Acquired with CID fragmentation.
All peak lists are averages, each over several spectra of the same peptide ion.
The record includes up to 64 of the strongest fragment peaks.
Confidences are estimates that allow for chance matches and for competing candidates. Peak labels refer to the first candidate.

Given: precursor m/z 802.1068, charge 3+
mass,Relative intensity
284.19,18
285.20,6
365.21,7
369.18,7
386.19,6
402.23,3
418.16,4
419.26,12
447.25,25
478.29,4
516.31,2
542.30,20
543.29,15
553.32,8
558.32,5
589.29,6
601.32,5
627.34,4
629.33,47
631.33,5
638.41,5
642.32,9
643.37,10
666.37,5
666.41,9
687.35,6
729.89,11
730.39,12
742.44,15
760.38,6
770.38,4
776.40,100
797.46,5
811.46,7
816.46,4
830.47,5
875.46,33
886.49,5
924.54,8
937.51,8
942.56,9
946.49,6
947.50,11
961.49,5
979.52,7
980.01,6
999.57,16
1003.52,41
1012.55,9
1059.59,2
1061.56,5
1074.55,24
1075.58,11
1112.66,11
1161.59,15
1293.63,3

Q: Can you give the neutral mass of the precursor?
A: 2403.299 Da, where the mass equals 3 times (m/z − 1.00728).

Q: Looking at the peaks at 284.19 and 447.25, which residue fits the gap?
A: Spacing 163.06 -> tyrosine (Y), residue mass 163.06.

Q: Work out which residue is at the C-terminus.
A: Residue: arginine (R).

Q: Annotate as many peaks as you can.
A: 542.30 y5 | 629.33 y6 +S | 776.40 y7 +F | 875.46 y8 +V | 946.49 y9 +A | 1003.52 y10 +G | 1074.55 y11 +A | 1161.59 y12 +S | 979.52 y20²⁺ | 284.19 b3 +LAV | 447.25 b4 +Y | 643.37 b6 +PV | 742.44 b7 +V | 942.56 b9 +SL | 999.57 b10 +G | 1112.66 b11 +I | 369.18 y3-NH3 | 811.46 b8-H2O | 924.54 b9-H2O | 419.26 a4 | 553.32 PVVSLG internal | 285.20 b3 M+1 | 543.29 y5 M+1 | 980.01 y20²⁺ M+1

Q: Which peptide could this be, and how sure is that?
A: LAVYPVVSLGIMSAGAVFSGVNPR
Estimated confidence: 99%

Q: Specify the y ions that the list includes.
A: y5, y6, y7, y8, y9, y10, y11, y12 and y20.

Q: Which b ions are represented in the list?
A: b3, b4, b6, b7, b9, b10 and b11.